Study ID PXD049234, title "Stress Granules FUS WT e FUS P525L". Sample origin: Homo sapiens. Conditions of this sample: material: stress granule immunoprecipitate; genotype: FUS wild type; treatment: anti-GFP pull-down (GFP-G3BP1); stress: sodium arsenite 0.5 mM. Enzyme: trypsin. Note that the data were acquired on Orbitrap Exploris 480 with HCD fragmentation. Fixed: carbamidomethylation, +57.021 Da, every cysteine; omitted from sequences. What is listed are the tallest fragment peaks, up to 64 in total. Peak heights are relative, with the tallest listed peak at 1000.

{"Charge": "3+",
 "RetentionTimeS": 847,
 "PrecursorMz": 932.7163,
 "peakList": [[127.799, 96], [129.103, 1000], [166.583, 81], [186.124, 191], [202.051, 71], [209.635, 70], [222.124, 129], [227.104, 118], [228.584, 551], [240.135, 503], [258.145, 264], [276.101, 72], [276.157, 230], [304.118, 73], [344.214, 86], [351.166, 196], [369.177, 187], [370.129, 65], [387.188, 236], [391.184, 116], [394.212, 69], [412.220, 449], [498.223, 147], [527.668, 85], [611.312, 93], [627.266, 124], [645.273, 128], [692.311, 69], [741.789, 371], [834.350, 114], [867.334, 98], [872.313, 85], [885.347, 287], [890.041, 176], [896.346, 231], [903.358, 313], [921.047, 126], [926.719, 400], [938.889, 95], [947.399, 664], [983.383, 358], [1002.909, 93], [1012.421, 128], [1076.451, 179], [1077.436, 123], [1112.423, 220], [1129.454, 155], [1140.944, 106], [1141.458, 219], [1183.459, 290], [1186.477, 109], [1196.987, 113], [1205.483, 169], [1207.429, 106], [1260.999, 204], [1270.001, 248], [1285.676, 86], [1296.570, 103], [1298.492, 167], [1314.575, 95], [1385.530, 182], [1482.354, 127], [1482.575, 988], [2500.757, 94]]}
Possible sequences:
1. EKEEEEEPEGKPSDAESSESSDDEK	confident, 99%
Modified residues: none | Error: +0.2 ppm | Observed mass: 2795.127 Da | Residues whose order the peaks leave open: E1-K2, P8-E9, S18-D22, E24-K25
Interpreted peaks:
276.157  y2
391.184  y3
896.346  y8
983.383  y9
1112.423  y10
1183.459  y11
1298.492  y12
1385.530  y13
1482.575  y14
741.789  y14^2
834.350  y16^2
947.399  y18^2
1076.451  y20^2
1205.483  y22^2
1270.001  y23^2
258.145  b2
387.188  b3
645.273  b5
903.358  b7
1129.454  b9
1186.477  b10
1314.575  b11
1260.999  b23^2
129.103  y1-H2O
938.889  y18-NH3^2
1002.909  y19-H2O^2
240.135  b2-H2O
369.177  b3-H2O
498.223  b4-H2O
627.266  b5-H2O
885.347  b7-H2O
1296.570  b11-H2O
926.719  precursor-H2O^3
186.124  internal GK
227.104  internal EP
412.220  internal PEGK